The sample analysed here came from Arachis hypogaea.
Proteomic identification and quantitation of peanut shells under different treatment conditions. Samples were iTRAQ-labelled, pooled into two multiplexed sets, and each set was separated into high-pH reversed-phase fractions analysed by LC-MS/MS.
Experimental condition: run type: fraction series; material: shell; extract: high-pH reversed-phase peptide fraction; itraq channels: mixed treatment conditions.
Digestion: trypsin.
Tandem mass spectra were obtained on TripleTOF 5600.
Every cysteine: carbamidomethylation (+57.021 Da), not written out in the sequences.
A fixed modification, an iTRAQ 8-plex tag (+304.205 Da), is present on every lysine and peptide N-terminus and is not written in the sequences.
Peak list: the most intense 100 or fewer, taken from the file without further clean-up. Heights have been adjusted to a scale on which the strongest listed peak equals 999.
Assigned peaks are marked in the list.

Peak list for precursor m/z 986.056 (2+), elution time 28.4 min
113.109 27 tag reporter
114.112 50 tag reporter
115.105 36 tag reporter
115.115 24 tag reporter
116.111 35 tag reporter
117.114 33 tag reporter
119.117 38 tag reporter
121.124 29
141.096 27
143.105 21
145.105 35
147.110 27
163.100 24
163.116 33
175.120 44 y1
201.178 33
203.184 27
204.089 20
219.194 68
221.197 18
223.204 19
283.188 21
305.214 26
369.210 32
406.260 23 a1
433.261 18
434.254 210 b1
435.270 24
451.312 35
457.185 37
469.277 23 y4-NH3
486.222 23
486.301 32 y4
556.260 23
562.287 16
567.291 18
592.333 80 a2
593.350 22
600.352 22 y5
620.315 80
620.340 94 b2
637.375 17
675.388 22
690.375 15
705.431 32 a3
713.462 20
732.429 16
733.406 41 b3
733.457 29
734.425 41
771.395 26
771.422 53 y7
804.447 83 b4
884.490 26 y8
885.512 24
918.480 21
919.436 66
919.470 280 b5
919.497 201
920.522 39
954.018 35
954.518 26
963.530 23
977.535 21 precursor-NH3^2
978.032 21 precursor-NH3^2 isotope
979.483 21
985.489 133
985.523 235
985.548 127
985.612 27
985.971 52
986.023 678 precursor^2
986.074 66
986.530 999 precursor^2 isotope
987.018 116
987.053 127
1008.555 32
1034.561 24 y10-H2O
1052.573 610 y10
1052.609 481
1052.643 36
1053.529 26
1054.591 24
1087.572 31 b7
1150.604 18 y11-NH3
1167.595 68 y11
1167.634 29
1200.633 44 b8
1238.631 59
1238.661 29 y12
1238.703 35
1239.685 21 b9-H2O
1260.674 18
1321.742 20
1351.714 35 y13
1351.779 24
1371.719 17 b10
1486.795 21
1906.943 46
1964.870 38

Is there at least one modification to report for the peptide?
No modifications to list.

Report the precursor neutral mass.
1970.097 Da, where the mass equals 2 times (m/z − 1.00728).

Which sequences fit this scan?
1. EWLADPAIGNNPTLR, 99%

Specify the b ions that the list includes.
b1, b2, b3, b4, b5, b7, b8 and b10.